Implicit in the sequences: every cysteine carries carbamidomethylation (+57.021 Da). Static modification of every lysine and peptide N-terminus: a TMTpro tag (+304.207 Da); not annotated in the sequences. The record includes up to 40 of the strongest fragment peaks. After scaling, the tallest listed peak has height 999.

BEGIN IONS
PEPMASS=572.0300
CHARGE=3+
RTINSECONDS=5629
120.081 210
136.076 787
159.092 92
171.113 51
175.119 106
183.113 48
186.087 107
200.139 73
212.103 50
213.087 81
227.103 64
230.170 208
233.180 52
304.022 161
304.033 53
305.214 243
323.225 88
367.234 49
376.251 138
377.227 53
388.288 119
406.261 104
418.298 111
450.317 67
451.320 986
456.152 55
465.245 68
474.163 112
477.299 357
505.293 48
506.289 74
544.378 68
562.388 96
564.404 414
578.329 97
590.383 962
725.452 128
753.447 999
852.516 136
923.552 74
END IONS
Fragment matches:
136.076,imm(Y)
171.113,internal VA
186.087,internal AN
305.214,whole tag
406.261,b_1
451.320,y_1
477.299,b_2
562.388,a_3
564.404,y_2
590.383,b_3
725.452,a_4
753.447,b_4
852.516,b_5
923.552,b_6
Top candidate: TALYVANLIK, very strong, 99%
Modified residues: only the fixed ones
Formula: C68[13C]14H138N14[15N]4O20
Calculated mass: 1713.0686 Da
Precursor mass error: -0.2 ppm
Bonds covered: 8 of 9
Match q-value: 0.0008
Protein match: Aldehyde dehydrogenase, mitochondrial (Aldh2, P11884)
Observed mass: 1713.068 Da

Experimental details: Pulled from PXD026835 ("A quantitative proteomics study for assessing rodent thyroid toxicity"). The material is from Rattus norvegicus. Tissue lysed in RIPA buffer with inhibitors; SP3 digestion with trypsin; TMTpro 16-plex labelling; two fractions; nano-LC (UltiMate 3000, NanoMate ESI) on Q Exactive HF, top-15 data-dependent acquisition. The protein sample was treated with trypsin for digestion. Acquired on Q Exactive HF with HCD.